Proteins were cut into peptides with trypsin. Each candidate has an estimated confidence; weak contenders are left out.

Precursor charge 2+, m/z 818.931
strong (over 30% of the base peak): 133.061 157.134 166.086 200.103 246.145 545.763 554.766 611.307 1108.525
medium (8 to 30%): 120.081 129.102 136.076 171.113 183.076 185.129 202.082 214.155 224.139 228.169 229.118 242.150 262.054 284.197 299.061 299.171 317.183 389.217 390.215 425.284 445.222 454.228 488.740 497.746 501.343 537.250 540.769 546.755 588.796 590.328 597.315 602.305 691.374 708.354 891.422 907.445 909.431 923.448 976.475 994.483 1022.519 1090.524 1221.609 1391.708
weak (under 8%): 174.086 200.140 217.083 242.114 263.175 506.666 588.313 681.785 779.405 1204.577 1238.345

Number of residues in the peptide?
15 residues long.

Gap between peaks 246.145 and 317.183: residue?
The observed gap, 71.038, agrees with the residue mass of alanine (A), 71.037.

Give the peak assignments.
1108.525 b10
133.061 y1
200.103 b2
157.134 AI-CO internal
545.763 b10-H2O++
611.307 b11++
246.145 y2
554.766 b10++
185.129 AI internal
994.483 b9
299.171 b3
691.374 b6
1221.609 b11
907.445 b8
1090.524 b10-H2O
590.328 b5
202.082 SN internal
171.113 VA internal
976.475 b9-H2O
284.197 IVA internal
454.228 b8++
183.076 b2-NH3
497.746 b9++
488.740 b9-H2O++
136.076 imm Y
602.305 b11-H2O++
317.183 y3
229.118 y2-NH3
445.222 b8-H2O++
228.169 VK internal
1391.708 b13
1204.577 b11-NH3
174.086 SN-CO internal
217.083 SE internal

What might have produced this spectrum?
AQVKYTSESNIVAIN
Conf.: 0.99

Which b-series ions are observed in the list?
b2, b3, b5, b6, b8, b9, b10, b11 and b13.

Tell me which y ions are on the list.
y1, y2 and y3.

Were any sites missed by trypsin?
1 altogether: after K4.

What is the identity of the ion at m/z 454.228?
At m/z 454.228 the ion is b8++, which denotes the first 8 residues (AQVKYTSE), charge 2+.